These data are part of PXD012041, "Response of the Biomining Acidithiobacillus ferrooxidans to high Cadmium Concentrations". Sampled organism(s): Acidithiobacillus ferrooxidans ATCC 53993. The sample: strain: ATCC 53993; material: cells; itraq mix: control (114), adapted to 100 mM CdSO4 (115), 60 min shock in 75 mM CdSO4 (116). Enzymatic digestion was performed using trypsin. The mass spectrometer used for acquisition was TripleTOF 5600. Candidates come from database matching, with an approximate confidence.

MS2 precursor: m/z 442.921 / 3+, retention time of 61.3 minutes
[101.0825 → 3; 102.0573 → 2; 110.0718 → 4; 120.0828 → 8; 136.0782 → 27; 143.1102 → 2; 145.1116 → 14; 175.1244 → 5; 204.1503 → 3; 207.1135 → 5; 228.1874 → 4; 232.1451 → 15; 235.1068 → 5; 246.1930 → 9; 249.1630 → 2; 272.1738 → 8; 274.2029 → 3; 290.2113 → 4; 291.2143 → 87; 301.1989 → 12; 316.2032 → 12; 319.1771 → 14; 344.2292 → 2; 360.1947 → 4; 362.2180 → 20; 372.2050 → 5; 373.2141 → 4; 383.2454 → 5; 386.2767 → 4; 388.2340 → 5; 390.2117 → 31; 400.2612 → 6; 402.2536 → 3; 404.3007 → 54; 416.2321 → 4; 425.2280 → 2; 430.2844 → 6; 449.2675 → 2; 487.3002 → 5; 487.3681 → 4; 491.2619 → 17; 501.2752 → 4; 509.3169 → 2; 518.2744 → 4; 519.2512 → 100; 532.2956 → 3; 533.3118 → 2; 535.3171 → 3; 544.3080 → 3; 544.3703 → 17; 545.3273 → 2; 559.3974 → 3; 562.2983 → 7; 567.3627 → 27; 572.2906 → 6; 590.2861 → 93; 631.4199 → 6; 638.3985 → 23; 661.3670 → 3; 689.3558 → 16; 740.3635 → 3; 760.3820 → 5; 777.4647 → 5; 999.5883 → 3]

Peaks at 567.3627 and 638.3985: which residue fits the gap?
Spacing 71.0358 -> alanine (A), residue mass 71.0371.

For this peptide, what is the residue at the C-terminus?
Residue: lysine (K).

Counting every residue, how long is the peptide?
It has 10 residues.

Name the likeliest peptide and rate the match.
[+144.1021]-SSAEAVAYLK[+144.1021]
Conf.: 0.99

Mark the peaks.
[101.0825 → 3 [n/a]; 102.0573 → 2 [n/a]; 110.0718 → 4 [n/a]; 120.0828 → 8 [n/a]; 136.0782 → 27 [immonium Y]; 143.1102 → 2 [n/a]; 145.1116 → 14 [n/a]; 175.1244 → 5 [n/a]; 204.1503 → 3 [a1]; 207.1135 → 5 [int(AY-CO)]; 228.1874 → 4 [n/a]; 232.1451 → 15 [b1]; 235.1068 → 5 [int(AY)]; 246.1930 → 9 [n/a]; 249.1630 → 2 [n/a]; 272.1738 → 8 [n/a]; 274.2029 → 3 [n/a]; 290.2113 → 4 [n/a]; 291.2143 → 87 [y1]; 301.1989 → 12 [n/a]; 316.2032 → 12 [n/a]; 319.1771 → 14 [b2]; 344.2292 → 2 [n/a]; 360.1947 → 4 [n/a]; 362.2180 → 20 [a3]; 372.2050 → 5 [b3-H2O]; 373.2141 → 4 [n/a]; 383.2454 → 5 [n/a]; 386.2767 → 4 [n/a]; 388.2340 → 5 [n/a]; 390.2117 → 31 [b3]; 400.2612 → 6 [n/a]; 402.2536 → 3 [n/a]; 404.3007 → 54 [y2]; 416.2321 → 4 [n/a]; 425.2280 → 2 [n/a]; 430.2844 → 6 [n/a]; 449.2675 → 2 [n/a]; 487.3002 → 5 [n/a]; 487.3681 → 4 [n/a]; 491.2619 → 17 [n/a]; 501.2752 → 4 [n/a]; 509.3169 → 2 [n/a]; 518.2744 → 4 [n/a]; 519.2512 → 100 [b4]; 532.2956 → 3 [n/a]; 533.3118 → 2 [n/a]; 535.3171 → 3 [n/a]; 544.3080 → 3 [n/a]; 544.3703 → 17 [n/a]; 545.3273 → 2 [n/a]; 559.3974 → 3 [n/a]; 562.2983 → 7 [a5]; 567.3627 → 27 [y3]; 572.2906 → 6 [b5-H2O]; 590.2861 → 93 [b5]; 631.4199 → 6 [n/a]; 638.3985 → 23 [y4]; 661.3670 → 3 [a6]; 689.3558 → 16 [b6]; 740.3635 → 3 [n/a]; 760.3820 → 5 [b7]; 777.4647 → 5 [n/a]; 999.5883 → 3 [n/a]]

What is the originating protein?
Aspartyl/glutamyl-tRNA(Asn/Gln) amidotransferase subunit B (gatB, A0A2W1KDT3), residues 162 to 171.